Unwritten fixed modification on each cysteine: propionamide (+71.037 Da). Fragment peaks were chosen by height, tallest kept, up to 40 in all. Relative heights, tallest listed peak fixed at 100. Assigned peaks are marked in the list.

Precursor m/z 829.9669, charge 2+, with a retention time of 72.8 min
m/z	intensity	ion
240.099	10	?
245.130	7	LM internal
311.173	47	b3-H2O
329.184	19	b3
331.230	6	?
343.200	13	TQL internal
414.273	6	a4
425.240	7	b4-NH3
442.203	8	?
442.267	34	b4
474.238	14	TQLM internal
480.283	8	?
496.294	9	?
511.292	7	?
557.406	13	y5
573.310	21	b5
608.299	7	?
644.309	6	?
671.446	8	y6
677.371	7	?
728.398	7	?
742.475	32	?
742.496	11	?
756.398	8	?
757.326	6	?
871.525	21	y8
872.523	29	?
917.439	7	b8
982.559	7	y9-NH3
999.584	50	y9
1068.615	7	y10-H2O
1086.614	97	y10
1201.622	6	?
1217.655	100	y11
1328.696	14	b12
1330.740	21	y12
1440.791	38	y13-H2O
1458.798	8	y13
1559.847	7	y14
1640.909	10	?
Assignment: VTQLMSQEANLLLAK
Estimated probability: 0.99
Formula: C72H127N19O23S; Precursor mass error: +7.2 ppm; Matched intensity: 76%; Cleavages seen: 11 of 14; Protein match: Kinesin-like protein KIF21B (KIF21B, O75037); Position in protein: 452-466; Organism: Homo sapiens

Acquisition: Species of origin: Homo sapiens. Sample details: material: cerebral cortex; clinical group: chronic traumatic encephalopathy; extract: sarkosyl-insoluble fraction. The sample was digested using trypsin. Measurements were performed with timsTOF Pro as the instrument.